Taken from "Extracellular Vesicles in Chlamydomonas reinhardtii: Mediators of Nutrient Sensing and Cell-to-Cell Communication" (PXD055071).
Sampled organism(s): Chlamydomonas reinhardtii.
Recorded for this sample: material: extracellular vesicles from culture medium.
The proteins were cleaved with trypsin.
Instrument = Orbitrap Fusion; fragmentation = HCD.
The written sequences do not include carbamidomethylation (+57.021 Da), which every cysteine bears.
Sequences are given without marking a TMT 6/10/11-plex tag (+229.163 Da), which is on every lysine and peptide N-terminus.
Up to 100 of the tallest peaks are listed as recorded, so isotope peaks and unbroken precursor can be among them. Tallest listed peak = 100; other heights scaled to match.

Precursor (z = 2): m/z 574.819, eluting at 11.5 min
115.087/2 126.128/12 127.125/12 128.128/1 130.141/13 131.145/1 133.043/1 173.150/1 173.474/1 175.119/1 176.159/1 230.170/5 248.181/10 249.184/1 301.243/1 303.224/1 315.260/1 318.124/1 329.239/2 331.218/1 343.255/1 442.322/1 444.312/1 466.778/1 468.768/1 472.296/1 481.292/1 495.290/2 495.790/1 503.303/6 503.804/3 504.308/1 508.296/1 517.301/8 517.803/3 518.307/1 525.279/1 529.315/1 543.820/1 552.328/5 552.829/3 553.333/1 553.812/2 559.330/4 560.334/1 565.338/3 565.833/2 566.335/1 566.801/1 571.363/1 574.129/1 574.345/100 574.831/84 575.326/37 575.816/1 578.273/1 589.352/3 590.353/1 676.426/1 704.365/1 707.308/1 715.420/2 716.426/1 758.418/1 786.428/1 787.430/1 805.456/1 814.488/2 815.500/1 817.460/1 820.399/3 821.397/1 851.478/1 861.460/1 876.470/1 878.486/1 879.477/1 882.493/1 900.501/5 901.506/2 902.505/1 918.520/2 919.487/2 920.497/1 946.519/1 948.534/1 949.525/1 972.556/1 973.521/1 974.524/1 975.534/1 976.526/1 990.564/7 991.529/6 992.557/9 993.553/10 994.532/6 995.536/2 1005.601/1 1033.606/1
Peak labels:
reporter: 126.128
reporter: 127.125
reporter: 128.128
reporter: 130.141
reporter: 131.145
imm. C(cam): 133.043
y1: 175.119
cleaved tag: 230.170
a1: 301.243
y2-NH3: 318.124
b1: 329.239
b2: 442.322
b3: 571.363
y5: 578.273
b5: 715.420
b5 isotope: 716.426
b6: 814.488
y7: 820.399
y7 isotope: 821.397
a7: 946.519
b7: 974.524
b7 isotope: 975.534
Best candidate: VIESGVCR
Probability correct: 90%
Alternatives: none in contention
Mods: only the fixed ones
Formula: C45[13C]4H86N13[15N]O15S
Backbone bonds with an ion: 6 of 7
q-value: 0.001
Source protein: Importin subunit alpha (CHLRE_04g215850v5, A8J9Q1)
Observed mass: 1147.623 Da